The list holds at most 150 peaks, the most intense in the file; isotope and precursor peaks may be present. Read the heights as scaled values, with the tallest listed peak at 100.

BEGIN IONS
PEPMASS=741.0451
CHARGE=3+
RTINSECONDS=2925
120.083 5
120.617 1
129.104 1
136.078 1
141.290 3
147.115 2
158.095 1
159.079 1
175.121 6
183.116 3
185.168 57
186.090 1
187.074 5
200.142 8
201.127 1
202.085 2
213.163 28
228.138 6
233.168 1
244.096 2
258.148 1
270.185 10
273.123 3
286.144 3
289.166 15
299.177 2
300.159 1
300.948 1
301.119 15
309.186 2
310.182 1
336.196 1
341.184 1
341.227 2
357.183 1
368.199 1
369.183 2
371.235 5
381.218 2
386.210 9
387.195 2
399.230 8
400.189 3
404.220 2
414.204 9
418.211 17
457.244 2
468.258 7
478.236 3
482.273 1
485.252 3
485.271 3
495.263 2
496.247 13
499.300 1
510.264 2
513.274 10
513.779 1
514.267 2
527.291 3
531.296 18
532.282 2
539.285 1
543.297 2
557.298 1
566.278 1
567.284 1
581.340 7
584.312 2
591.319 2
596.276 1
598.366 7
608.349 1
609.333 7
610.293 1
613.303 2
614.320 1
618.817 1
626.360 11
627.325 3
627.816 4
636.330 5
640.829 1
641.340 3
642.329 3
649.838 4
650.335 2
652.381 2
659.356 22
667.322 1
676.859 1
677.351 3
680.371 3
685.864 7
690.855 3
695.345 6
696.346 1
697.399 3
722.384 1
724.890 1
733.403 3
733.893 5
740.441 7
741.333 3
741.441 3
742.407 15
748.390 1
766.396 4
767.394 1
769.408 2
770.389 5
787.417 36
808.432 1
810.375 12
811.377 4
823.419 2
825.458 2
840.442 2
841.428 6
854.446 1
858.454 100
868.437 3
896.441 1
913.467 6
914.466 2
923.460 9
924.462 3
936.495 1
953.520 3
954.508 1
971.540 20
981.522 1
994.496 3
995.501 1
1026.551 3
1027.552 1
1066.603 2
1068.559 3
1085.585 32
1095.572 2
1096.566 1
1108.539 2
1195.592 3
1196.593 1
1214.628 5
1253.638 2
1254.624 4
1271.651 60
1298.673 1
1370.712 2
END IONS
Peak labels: 810.375 [y6]; 386.210 [y3-H2O]; 923.460 [y7]; 200.142 [a2]; 695.345 [y5]; 913.467 [b8]; 228.138 [b2]; 120.083 [immonium F]; 811.377 [y6 isotope]; 649.838 [b12 2+]; 766.396 [b7]; 924.462 [y7 isotope]; 1026.551 [b9]; 994.496 [y8]; 914.466 [b8 isotope]; 532.282 [y4]; 650.335 [b12 2+ isotope]; 514.267 [y4-H2O]; 404.220 [y3]; 147.115 [y1]; 387.195 [y3-NH3]; 1108.539 [y9]; 1095.572 [b10-H2O]; 1096.566 [b10-H2O isotope]; 667.322 [b6]; 696.346 [y5 isotope]; 995.501 [y8 isotope]; 136.078 [immonium Y]; 1027.552 [b9 isotope]; 748.390 [b7-H2O]; 640.829 [b12-H2O 2+]; 896.441 [b8-NH3]; 129.104 [y1-H2O]; 1298.673 [b12]; 767.394 [b7 isotope]; 557.298 [b10 2+]; 258.148 [y2-H2O]; 566.278 [b5]; 614.320 [b11 2+]
Potential peptides:
1) NLSNHTVFLSNALDYQQEK (very likely, 90%)
Modifications: none | Molecular formula: C97H149N27O33 | Calculated mass: 2220.0811 Da | Precursor error: +14.6 ppm | Share of listed intensity explained: 14% | Taxon: Brochothrix thermosphacta | Observed mass: 2220.113 Da

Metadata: Protein cleavage by trypsin. The measurements used Q Exactive HF-X as the mass spectrometer and HCD for fragmentation.